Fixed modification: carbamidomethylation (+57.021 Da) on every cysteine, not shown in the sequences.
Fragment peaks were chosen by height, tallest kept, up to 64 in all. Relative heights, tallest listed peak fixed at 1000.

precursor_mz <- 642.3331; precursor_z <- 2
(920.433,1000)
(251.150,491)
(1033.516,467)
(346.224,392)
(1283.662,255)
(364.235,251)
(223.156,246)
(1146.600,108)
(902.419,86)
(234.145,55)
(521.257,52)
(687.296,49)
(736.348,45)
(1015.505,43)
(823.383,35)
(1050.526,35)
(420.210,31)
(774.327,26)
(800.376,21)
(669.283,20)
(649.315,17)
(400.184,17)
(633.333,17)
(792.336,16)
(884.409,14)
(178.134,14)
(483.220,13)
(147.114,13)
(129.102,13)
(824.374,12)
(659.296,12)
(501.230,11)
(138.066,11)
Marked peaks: {"y1 +K": 147.11, "y2 +S": 234.15, "y4 +GE": 420.21, "y5 +T": 521.26, "y6 +Q": 649.32, "y7 +S": 736.35, "y8 +S": 823.38, "y9 +P": 920.43, "y10 +I": 1033.52, "y11 +L": 1146.60, "b2 +HL": 251.15, "b3 +I": 364.24, "b10": 1050.53, "y1-H2O": 129.10, "y9-H2O": 902.42, "y10-H2O": 1015.51, "b3-H2O": 346.22, "a2": 223.16, "precursor-H2O(2+)": 633.33, "precursor": 1283.66, "PSSQ internal": 400.18, "PSSQT internal": 501.23}
Proposed peptide: HLIPSSQTGESK
Assignment confidence: 99%
Competing matches: none found
PTMs: none
Chemical formula: C54H90N16O20
Monoisotopic mass: 1282.6517 Da
Mass error: -0.1 ppm
Intensity explained: 95%
Bond coverage: 10 of 11
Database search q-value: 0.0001
Neutral mass: 1282.652 Da

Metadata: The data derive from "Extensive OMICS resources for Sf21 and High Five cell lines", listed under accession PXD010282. The study covers Spodoptera frugiperda and Trichoplusia ni. Digested with trypsin. Multiply charged fragments may be listed at their singly charged m/z, since the data were charge-deconvoluted.